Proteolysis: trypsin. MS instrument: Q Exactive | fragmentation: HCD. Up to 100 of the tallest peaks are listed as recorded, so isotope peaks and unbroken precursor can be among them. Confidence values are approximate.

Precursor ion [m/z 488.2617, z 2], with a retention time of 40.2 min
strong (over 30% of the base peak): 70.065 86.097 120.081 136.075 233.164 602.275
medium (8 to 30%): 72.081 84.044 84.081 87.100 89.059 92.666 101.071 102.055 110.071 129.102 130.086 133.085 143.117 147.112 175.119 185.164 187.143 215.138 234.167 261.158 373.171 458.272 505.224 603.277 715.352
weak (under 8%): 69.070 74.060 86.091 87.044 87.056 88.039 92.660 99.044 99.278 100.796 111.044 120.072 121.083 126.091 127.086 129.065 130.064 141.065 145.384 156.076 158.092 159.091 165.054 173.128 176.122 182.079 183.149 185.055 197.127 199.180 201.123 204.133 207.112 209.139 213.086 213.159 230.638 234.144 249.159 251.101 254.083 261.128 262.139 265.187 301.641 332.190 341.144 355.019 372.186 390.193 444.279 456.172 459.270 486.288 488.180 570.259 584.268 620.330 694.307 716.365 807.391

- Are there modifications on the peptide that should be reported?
  No, there is none to report.

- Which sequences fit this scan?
  FILPDQDK (confident)

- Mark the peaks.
  147.11: y1
262.14: y2
390.19: y3
505.22: y4
602.28: y5
301.64: y5^2
715.35: y6
261.16: b2
129.10: y1-18
130.09: y1-17
372.19: y3-18
373.17: y3-17
584.27: y5-18
233.16: a2
213.09: int PD
341.14: int PDQ
456.17: int PDQD
70.07: P immonium
84.04: Q-17 immonium
84.08: K-17 immonium
86.10: L/I immonium
88.04: D immonium
101.07: Q immonium
120.08: F immonium
87.10: L/I immonium iso1
121.08: F immonium iso1
234.17: a2 iso1
603.28: y5 iso1

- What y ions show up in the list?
  y1, y2, y3, y4, y5 and y6.

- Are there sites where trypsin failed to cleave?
  No missed cleavages.

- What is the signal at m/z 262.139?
  The ion y2 accounts for m/z 262.139: the last 2 residues (DK), charge 1+.